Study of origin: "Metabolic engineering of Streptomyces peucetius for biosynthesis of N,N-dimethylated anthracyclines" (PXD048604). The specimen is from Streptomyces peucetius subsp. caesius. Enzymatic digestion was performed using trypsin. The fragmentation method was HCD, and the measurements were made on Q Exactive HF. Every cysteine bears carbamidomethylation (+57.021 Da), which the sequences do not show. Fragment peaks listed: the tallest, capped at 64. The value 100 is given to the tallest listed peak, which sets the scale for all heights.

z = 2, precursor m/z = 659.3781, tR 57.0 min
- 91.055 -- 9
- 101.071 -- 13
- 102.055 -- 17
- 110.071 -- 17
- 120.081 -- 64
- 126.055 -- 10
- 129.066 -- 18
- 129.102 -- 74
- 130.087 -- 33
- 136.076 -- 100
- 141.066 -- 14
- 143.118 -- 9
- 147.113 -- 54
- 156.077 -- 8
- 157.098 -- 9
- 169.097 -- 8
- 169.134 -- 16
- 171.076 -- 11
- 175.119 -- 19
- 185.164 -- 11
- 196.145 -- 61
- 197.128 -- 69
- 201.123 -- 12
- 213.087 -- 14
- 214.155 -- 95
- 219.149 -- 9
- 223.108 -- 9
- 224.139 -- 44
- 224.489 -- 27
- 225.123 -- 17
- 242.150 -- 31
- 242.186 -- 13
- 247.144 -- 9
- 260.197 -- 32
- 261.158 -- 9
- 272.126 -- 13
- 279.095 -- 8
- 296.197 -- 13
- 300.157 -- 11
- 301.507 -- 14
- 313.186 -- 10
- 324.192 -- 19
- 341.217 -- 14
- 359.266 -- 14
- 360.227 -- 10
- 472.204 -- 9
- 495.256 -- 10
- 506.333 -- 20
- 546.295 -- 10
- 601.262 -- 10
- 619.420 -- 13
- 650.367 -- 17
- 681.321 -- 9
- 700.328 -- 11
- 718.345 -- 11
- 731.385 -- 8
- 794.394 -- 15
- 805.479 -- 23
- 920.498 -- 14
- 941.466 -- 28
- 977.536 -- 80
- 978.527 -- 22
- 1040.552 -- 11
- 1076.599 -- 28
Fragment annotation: 147.113 y_1; 260.197 y_2; 359.266 y_3; 506.333 y_4; 619.420 y_5; 805.479 y_7; 977.536 y_9; 1076.599 y_10; 242.150 b_2; 341.217 b_3; 129.102 y_1-H2O; 130.087 y_1-NH3; 242.186 y_2-H2O; 224.139 b_2-H2O; 225.123 b_2-NH3; 324.192 b_3-NH3; 495.256 b_5-H2O; 681.321 b_7-H2O; 941.466 b_9-H2O; 1040.552 b_10-H2O; 101.071 a_1; 214.155 a_2; 650.367 prec-H2O++; 157.098 internal-VG; 219.149 internal-FV-CO; 247.144 internal-FV; 261.158 internal-LF; 272.126 internal-VGD; 300.157 internal-GEL; 360.227 internal-LFV; 102.055 imm. E; 120.081 imm. F
Peptide call: QLVGDGELFVLK
Confidence: very strong
Mods: none
Chemical formula: C61H100N14O18
Theoretical neutral mass: 1316.7340 Da
Precursor error: +5.8 ppm
Explained intensity: 59%
Bonds covered: 8 of 11
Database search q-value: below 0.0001
Protein match: LexA repressor (lexA, A0ABY6IGQ7)
Location: 169-180
Species: Streptomyces peucetius
Measured neutral mass: 1316.742 Da
Residues whose order the peaks leave open: Q1-L2, G4-D5, G6-E7